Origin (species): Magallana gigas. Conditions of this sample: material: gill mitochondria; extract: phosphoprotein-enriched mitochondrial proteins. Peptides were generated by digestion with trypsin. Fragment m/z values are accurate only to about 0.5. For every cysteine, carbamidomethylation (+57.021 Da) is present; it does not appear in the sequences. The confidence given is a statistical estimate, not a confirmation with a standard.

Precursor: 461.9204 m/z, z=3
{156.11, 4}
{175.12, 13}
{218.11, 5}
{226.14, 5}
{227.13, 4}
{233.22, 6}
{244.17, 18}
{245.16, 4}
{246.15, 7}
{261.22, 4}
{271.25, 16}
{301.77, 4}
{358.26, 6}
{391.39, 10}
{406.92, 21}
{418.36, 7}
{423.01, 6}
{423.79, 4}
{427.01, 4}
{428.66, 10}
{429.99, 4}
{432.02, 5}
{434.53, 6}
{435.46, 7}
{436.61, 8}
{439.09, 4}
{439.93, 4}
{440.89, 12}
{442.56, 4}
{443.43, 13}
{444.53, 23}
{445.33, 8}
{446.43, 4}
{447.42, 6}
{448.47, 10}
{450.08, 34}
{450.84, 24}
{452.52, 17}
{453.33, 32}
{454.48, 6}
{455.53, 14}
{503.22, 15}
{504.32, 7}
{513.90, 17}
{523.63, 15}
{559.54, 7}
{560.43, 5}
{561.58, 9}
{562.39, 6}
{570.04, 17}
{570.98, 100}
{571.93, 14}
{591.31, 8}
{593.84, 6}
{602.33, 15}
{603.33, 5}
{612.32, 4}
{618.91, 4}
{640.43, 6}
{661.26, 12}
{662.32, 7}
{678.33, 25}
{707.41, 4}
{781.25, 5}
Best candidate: DQNITPLTEKPK, 99%
Precursor error: -0.8 ppm; Matched intensity: 31%; Backbone bonds with an ion: 3 of 11; Precursor neutral mass: 1382.739 Da; Residues the ladder does not order: D1-N3, I4-T5, P6-L7, T8-K12
What each peak is:
* 570.98 = y10²⁺ or b10²⁺
* 453.33 = b4-H2O
* 406.92 = y7²⁺
* 244.17 = y2 or b2
* 513.90 = y9²⁺
* 602.33 = y5
* 448.47 = y8-H2O²⁺
* 454.48 = b4-H2O M+1
* 603.33 = y5 M+1